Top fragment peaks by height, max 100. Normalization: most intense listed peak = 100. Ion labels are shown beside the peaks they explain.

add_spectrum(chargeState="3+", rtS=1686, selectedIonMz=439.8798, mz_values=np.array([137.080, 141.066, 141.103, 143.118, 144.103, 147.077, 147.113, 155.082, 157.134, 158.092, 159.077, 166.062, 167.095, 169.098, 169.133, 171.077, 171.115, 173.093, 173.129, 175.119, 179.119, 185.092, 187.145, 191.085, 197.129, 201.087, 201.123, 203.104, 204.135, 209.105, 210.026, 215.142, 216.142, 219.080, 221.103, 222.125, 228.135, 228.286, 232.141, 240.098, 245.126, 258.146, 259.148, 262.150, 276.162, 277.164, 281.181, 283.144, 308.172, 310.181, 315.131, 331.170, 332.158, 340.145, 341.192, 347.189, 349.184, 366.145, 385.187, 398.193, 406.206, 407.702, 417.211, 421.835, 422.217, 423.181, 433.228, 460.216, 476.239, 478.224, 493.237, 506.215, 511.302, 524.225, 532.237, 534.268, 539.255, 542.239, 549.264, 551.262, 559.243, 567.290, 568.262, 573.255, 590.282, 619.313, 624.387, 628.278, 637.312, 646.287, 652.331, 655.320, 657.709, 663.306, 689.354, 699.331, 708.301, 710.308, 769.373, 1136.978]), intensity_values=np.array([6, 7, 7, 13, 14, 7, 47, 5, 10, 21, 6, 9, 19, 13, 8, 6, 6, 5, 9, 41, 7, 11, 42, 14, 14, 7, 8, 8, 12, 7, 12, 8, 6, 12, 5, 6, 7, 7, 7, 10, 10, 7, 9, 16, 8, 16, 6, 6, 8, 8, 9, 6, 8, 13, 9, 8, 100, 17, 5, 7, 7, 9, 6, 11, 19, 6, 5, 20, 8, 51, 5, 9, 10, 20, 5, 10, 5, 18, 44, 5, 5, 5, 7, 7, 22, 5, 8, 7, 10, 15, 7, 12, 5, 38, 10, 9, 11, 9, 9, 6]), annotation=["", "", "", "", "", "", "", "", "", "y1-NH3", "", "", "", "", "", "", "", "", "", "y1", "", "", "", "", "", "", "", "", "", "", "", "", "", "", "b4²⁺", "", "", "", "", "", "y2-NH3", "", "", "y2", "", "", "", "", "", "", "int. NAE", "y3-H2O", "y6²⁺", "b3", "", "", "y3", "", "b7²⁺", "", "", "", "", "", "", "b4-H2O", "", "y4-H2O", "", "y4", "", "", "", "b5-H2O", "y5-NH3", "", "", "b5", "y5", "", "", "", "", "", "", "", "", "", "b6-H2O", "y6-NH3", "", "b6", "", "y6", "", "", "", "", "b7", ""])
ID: MAHTTLNAESSR [firm]
Mods: none; Formula: C52H88N18O20S; Calculated monoisotopic mass: 1316.6143 Da; Precursor mass error: +2.5 ppm; Cleavages seen: 9 of 11; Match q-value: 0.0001; Species: Bombyx mori

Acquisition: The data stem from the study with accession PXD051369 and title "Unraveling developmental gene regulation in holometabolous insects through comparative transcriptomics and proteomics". The sample comes from Bombyx mori. Conditions of this sample: material: whole animal; time: egg, freshly laid (white); stage: egg. The digest was prepared with trypsin. For these measurements the instrument was Orbitrap Exploris 480 and fragmentation was done by HCD.